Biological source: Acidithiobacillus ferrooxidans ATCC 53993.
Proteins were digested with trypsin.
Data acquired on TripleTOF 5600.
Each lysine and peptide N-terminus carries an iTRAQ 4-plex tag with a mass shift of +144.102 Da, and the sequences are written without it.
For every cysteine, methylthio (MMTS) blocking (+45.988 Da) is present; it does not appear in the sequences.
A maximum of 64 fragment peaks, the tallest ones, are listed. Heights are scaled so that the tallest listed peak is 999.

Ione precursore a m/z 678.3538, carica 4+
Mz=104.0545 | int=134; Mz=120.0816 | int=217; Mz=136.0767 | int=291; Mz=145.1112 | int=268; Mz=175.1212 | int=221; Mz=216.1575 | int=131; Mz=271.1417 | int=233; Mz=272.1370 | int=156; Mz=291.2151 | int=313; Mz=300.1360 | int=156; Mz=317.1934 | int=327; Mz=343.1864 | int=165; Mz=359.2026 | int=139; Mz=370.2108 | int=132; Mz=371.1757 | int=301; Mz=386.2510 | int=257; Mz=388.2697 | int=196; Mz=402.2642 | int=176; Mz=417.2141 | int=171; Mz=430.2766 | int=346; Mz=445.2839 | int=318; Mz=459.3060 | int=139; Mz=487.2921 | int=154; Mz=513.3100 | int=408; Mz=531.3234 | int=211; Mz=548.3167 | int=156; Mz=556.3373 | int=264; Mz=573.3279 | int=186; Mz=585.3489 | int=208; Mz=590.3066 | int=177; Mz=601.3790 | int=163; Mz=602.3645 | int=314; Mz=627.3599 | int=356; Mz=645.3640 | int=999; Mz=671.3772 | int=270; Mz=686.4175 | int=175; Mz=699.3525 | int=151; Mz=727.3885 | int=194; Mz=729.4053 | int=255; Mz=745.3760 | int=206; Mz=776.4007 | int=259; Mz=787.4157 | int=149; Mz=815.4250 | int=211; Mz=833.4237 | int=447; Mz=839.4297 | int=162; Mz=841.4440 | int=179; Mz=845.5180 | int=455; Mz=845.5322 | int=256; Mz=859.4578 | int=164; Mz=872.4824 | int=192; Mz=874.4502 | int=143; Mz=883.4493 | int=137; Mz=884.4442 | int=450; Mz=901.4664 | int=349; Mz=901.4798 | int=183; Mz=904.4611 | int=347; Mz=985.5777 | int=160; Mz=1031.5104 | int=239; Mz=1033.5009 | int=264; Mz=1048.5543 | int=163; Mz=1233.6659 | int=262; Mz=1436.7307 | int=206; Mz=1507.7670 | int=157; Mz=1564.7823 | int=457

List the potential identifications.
{"ATITNMGAELGATTSVFPSDAVTRR": "secure"}

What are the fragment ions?
104.0545 → imm(M)
120.0816 → imm(F)
175.1212 → y1
317.1934 → b2
359.2026 → y6++
430.2766 → b3
513.3100 → b4-H2O
531.3234 → b4
585.3489 → y5-NH3
602.3645 → y5
627.3599 → b5-H2O
645.3640 → b5
745.3760 → y14-H2O++
776.4007 → b6
787.4157 → y7-NH3
815.4250 → b7-H2O
833.4237 → b7
839.4297 → y16++
884.4442 → y8-NH3
901.4798 → y8
904.4611 → b8
1031.5104 → y9-NH3
1033.5009 → b9
1048.5543 → y9
1436.7307 → y13
1507.7670 → y14
1564.7823 → y15

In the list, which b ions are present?
b2, b3, b4, b5, b6, b7, b8 and b9.

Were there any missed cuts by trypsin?
After R24; 1 in total.

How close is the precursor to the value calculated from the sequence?
Computed m/z 678.3542, giving -0.6 ppm error.

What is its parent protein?
Aconitate hydratase A (DN052_06115, A0A2W1K6Y0), residues 208 to 232 (shared; other genes: 1).